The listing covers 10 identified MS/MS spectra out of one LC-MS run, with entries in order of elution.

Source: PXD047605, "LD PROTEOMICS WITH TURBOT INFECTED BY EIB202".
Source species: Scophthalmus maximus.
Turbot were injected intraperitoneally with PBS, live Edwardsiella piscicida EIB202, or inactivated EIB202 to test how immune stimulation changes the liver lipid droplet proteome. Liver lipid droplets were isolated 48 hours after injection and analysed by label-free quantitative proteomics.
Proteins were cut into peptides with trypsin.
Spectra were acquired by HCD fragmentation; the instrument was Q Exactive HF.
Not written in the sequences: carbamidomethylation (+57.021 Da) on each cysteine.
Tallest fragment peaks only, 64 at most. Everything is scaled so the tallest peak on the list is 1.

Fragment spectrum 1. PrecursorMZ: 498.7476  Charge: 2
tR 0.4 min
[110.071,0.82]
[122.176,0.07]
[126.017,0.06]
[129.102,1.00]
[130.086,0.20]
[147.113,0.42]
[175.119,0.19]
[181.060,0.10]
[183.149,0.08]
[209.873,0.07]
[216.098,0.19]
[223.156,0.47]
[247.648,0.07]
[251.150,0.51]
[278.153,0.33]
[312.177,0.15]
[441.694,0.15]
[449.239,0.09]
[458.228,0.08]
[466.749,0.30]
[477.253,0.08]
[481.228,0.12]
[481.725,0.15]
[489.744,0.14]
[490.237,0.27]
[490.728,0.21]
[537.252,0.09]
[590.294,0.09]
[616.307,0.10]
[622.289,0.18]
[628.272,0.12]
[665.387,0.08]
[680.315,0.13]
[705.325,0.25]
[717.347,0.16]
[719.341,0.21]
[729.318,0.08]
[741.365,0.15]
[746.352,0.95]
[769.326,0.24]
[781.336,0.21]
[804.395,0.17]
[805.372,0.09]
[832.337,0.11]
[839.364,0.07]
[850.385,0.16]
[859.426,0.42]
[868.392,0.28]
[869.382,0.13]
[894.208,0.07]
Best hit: KVM(+15.99)SQEMK (confidence 99%)
Molecular formula: C40H73N11O14S2 | Monoisotopic mass: 995.4780 Da
Annotation:
mz,ion
129.102,y1-H2O
130.086,y1-NH3
147.113,y1
278.153,y2
466.749,parent-CH4SO++
489.744,parent-H2O++
490.237,parent-NH3++
590.294,b5
622.289,y5
705.325,y6-CH4SO
719.341,b6
769.326,y6
804.395,y7-CH4SO
850.385,b7
868.392,y7

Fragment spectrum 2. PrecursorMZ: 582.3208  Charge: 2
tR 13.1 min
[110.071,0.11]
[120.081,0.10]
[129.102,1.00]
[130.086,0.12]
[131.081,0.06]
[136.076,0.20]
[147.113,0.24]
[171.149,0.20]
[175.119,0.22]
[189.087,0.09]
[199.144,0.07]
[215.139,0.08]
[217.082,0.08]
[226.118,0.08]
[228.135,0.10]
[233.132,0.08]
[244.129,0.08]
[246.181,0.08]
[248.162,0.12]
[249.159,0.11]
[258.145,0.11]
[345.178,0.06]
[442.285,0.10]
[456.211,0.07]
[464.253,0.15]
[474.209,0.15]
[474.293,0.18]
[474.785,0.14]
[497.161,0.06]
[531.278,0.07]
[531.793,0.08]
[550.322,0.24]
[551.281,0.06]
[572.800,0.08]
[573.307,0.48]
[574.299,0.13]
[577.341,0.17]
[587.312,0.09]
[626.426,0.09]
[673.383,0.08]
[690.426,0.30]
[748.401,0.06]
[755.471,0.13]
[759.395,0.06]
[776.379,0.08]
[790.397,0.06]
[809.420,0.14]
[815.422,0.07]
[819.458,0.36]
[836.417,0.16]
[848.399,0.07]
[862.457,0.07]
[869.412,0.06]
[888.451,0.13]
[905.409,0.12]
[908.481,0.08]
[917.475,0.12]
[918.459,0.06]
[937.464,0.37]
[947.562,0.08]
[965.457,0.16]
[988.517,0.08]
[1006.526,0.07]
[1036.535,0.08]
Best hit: TDKELIAM(+15.99)VK (confidence 99%)
Molecular formula: C50H90N12O17S | Monoisotopic mass: 1162.6268 Da
Annotation:
mz,ion
129.102,y1-H2O
130.086,y1-NH3
147.113,y1
189.087,a2
217.082,b2
246.181,y2
345.178,b3
456.211,b4-H2O
464.253,y4
531.793,y9++
550.322,parent-CH4SO++
577.341,y5
587.312,b5
626.426,y6-CH4SO
690.426,y6
755.471,y7-CH4SO
819.458,y7
918.459,b8
947.562,y8
Likely also present: KVFANLEDTK [z=2] - y2 248.162, y7 790.397, b8 917.475, y8 937.464, y9 1036.535

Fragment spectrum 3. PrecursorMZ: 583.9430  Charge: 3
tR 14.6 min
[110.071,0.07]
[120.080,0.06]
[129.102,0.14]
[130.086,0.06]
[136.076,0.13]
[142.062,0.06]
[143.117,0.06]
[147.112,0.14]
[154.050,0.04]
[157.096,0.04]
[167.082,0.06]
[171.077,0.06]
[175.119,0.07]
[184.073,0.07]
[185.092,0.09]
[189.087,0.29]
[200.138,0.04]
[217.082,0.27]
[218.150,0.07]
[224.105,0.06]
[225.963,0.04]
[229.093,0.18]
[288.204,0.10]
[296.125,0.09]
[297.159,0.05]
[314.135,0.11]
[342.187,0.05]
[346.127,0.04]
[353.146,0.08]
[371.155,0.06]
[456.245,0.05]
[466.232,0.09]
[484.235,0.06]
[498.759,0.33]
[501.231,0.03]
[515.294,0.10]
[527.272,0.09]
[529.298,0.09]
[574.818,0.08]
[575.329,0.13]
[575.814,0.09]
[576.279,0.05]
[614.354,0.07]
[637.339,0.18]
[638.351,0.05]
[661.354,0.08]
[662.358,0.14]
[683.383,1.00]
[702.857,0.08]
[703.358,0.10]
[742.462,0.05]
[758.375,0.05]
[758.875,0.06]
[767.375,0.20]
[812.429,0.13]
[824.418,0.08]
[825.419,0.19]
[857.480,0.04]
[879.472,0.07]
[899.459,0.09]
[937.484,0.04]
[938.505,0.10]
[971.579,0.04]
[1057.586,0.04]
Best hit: SEEMSESLDKPAVEAK (confidence 99%)
Molecular formula: C72H120N18O30S | Monoisotopic mass: 1748.8138 Da
Annotation:
mz,ion
129.102,y1-H2O
130.086,y1-NH3
147.112,y1
189.087,a2
200.138,y2-H2O
217.082,b2
218.150,y2
346.127,b3
529.298,y10++
614.354,y6
637.339,y12++
702.857,y13++
703.358,y13++ iso1
758.375,y14-H2O++
758.875,y14-NH3++
767.375,y14++
857.480,y8
1057.586,y10
Likely also present: LGPSEPAPVSGR [z=2] - y1 175.119, y5 515.294, y7 683.383, y8 812.429, y9 899.459

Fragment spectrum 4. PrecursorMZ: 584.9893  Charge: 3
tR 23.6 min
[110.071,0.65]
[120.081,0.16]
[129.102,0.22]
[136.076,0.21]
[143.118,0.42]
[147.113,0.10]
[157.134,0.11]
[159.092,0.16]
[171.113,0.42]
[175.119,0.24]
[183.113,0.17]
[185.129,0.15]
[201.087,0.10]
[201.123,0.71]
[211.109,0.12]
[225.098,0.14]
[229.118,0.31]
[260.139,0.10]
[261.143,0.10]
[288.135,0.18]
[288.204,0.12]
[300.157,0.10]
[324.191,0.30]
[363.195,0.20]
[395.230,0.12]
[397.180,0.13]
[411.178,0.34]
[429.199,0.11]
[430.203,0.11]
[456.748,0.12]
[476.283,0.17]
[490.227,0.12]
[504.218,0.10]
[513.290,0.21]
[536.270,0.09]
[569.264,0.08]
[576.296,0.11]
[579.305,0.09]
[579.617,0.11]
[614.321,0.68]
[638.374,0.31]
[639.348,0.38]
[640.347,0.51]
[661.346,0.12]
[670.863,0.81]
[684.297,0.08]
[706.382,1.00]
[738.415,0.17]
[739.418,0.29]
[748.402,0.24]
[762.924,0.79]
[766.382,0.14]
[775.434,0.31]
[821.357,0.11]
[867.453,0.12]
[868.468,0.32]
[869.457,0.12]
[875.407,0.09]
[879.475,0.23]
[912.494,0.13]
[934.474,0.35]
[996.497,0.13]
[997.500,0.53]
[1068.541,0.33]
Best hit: EVLALSDLHHHNIVR (confidence 99%)
Molecular formula: C77H125N25O22 | Monoisotopic mass: 1751.9431 Da
Annotation:
mz,ion
110.071,immonium H
157.134,internal LA-CO
175.119,y1
185.129,internal LA
201.123,a2
211.109,b2-H2O
229.118,b2
324.191,b3-H2O
395.230,b4-H2O
456.748,y7++
513.290,y8++
614.321,y10++
638.374,y5
670.863,y11++
706.382,y12++
762.924,y13++
775.434,y6
912.494,y7
Likely also present: VAEEVYLSTR [z=2] - b2 171.113, b3 300.157, b4 429.199, y4 476.283, y5 639.348, y6 738.415, y7 867.453, y8 996.497

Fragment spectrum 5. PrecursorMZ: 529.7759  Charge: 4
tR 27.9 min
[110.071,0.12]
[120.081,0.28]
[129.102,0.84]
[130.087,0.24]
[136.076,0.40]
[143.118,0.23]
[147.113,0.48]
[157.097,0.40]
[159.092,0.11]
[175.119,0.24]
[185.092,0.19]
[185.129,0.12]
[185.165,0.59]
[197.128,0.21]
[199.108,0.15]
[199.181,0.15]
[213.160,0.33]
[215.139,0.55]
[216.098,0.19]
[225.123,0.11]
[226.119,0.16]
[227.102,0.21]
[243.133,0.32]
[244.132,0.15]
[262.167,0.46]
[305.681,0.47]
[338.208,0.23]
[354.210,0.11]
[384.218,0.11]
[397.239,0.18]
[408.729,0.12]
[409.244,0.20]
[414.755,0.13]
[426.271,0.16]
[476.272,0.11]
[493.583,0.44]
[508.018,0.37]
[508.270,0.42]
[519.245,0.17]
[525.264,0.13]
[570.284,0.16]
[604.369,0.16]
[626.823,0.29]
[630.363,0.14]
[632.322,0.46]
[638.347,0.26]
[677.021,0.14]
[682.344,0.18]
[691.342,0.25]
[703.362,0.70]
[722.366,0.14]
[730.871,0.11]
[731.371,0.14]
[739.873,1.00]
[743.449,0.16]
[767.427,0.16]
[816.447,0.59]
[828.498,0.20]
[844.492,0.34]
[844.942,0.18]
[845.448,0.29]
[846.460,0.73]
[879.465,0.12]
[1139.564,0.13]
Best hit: SPDKPLPELNEEYKDTLK (confidence 99%)
Molecular formula: C94H150N22O33 | Monoisotopic mass: 2115.0736 Da
Annotation:
mz,ion
129.102,y1-H2O
130.087,y1-NH3
136.076,immonium Y
147.113,y1
157.097,a2
185.092,b2
384.218,y6++
476.272,y4
493.583,y12+++
508.018,y17++++
508.270,y17++++ iso1
525.264,b5
570.284,y9++
604.369,y5
626.823,y10++
638.347,b6
677.021,y17+++
682.344,y11-H2O++
691.342,y11++
730.871,y12-H2O++
731.371,y12-H2O++ iso1
739.873,y12++
767.427,y6
844.942,y14++
845.448,y14++ iso1
1139.564,y9

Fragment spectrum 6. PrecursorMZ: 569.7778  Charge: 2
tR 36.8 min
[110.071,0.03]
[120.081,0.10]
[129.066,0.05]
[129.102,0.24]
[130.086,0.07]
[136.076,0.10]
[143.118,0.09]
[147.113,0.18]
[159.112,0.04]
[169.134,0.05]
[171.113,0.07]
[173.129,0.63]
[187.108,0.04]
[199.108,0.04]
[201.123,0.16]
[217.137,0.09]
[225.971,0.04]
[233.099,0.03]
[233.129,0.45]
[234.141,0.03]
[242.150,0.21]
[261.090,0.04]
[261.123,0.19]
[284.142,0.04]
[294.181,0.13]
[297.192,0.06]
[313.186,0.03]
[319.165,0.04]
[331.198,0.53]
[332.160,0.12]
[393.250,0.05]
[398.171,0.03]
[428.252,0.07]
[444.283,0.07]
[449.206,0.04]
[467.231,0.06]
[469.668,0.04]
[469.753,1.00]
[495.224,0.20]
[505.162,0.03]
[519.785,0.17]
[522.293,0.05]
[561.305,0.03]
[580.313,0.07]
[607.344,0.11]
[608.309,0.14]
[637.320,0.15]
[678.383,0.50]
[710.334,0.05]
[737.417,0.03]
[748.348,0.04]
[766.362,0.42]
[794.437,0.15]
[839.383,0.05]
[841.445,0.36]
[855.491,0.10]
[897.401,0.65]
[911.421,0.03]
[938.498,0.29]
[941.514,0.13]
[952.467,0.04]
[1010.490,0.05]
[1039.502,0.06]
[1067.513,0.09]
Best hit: AGLMEDEVFK (confidence 99%)
Molecular formula: C50H79N11O17S | Monoisotopic mass: 1137.5376 Da
Annotation:
mz,ion
120.081,immonium F
129.066,b2
129.102,y1-H2O
130.086,y1-NH3
147.113,y1
242.150,b3
294.181,y2
319.165,y5++
393.250,y3
449.206,y7++
505.162,internal MEDE
522.293,y4
637.320,y5
748.348,y6-H2O
766.362,y6
897.401,y7
1010.490,y8
1067.513,y9
Likely also present: SLPYAYIPSK [z=2] - b2 201.123, y3 331.198, y4 444.283, y5 607.344, y6 678.383, y7 841.445, y8 938.498

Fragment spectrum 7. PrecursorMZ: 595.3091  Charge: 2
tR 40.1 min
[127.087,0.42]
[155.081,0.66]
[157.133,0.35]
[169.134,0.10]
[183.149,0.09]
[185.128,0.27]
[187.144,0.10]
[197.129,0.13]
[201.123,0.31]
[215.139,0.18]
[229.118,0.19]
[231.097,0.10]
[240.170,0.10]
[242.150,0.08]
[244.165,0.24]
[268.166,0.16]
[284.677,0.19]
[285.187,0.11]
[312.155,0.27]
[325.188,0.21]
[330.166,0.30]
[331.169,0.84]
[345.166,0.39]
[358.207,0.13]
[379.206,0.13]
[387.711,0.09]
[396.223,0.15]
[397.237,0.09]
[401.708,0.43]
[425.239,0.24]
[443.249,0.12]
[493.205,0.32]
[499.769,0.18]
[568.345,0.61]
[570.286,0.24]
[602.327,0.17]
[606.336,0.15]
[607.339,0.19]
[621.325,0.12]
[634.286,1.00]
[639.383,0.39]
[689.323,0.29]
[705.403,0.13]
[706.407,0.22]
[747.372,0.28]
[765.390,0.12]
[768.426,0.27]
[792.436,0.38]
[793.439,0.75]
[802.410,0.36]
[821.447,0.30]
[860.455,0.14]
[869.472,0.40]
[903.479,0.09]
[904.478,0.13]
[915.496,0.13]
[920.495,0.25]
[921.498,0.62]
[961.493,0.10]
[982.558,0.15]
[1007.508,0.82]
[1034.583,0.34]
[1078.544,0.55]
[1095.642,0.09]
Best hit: DLTLLPGM(+15.99)EGK (confidence 90%)
Molecular formula: C51H88N12O18S | Monoisotopic mass: 1188.6060 Da
Annotation:
mz,ion
201.123,a2
229.118,b2
312.155,b3-H2O
330.166,b3
425.239,b4-H2O
443.249,b4
570.286,y6-CH4SO
634.286,y6
747.372,y7
860.455,y8
961.493,y9
Likely also present: GPLQSVQVFGR [z=2] - b2 155.081, b3 268.166, y3 379.206, b4 396.223, y5 606.336, y6 705.403, y7 792.436, y8 920.495

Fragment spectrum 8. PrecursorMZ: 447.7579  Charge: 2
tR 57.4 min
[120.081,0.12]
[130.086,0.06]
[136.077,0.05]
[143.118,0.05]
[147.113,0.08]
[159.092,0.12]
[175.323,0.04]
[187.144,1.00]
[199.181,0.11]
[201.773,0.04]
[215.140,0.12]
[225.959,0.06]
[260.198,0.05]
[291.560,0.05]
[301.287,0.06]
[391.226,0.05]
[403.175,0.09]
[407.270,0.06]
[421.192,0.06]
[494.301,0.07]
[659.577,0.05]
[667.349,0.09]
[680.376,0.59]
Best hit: TIWSFLK (confidence 98%)
Molecular formula: C45H67N9O10 | Monoisotopic mass: 893.5011 Da
Annotation:
mz,ion
120.081,immonium F
130.086,y1-NH3
147.113,y1
159.092,immonium W
187.144,a2
215.140,b2
260.198,y2
403.175,internal WSF-H2O
407.270,y3
421.192,internal WSF
494.301,y4
680.376,y5

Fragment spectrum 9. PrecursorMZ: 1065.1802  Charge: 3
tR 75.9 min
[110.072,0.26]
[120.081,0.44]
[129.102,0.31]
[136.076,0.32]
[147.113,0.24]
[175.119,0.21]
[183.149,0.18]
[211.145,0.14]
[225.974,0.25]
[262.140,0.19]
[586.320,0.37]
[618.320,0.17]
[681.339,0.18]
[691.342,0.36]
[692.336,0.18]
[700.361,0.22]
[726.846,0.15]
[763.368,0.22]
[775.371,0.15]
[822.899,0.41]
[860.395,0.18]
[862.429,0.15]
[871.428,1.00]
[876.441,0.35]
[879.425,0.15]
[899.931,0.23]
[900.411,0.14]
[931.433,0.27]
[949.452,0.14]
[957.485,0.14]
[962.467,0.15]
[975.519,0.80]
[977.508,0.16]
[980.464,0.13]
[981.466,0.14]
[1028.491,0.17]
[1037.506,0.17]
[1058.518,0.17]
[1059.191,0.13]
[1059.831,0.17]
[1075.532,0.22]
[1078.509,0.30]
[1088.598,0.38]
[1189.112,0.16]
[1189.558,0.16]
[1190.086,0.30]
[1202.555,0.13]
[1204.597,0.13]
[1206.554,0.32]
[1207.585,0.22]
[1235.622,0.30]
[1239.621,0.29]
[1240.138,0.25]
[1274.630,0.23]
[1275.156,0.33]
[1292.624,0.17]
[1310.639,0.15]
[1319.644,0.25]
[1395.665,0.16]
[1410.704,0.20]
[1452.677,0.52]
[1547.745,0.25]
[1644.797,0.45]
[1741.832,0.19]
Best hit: LPPPGDDALVLM(+15.99)CGPPPMIQFACNPNLDK (confidence 98%)
Molecular formula: C140H221N35O42S4 | Monoisotopic mass: 3192.5116 Da
Annotation:
mz,ion
120.081,immonium F
129.102,y1-H2O
147.113,y1
183.149,a2
211.145,b2
262.140,y2
586.320,y5
692.336,b7
700.361,y6
763.368,b8
822.899,y14++
860.395,y7
862.429,y15-H2O++
871.428,y15++
876.441,b9
899.931,y16++
931.433,y8
975.519,b10
1059.191,parent-H2O+++
1078.509,y9
1088.598,b11
1206.554,y10
1207.585,y21-NH3++
1235.622,b12
1319.644,y11
1395.665,b13
1452.677,b14
1547.745,y13
1644.797,y14
1741.832,y15

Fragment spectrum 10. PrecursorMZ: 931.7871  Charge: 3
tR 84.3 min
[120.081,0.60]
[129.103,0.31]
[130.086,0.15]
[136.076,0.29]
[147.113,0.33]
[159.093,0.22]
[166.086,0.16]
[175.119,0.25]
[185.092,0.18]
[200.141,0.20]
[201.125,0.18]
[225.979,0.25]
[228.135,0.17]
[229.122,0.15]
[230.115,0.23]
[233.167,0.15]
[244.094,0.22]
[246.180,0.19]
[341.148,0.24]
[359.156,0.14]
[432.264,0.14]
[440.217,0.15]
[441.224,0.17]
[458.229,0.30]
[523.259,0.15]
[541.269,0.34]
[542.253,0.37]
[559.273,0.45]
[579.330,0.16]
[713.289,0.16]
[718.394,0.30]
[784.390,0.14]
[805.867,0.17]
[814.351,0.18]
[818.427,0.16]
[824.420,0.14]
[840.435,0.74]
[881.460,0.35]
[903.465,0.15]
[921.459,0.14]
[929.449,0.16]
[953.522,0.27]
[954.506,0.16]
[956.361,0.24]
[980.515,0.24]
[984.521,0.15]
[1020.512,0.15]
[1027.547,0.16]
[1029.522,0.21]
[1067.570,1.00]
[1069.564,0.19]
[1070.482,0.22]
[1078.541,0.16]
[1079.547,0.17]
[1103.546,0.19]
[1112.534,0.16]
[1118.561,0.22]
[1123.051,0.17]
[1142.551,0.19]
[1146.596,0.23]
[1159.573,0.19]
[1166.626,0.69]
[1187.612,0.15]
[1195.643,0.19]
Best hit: QTEVTPQDENEENLVNIFNFWVK (confidence 99%)
Molecular formula: C125H185N31O42 | Monoisotopic mass: 2792.3293 Da
Annotation:
mz,ion
120.081,immonium F
129.103,y1-H2O
130.086,y1-NH3
147.113,y1
159.093,immonium W
200.141,internal NL-CO
201.125,internal VT
228.135,internal NL
230.115,b2
244.094,internal QD
246.180,y2
341.148,b3-H2O
359.156,b3
432.264,y3
440.217,b4-H2O
458.229,b4
541.269,b5-H2O
542.253,b5-NH3
559.273,b5
579.330,y4
784.390,b7
840.435,y6
953.522,y7
1067.570,y8
1159.573,y19-H2O++
1166.626,y9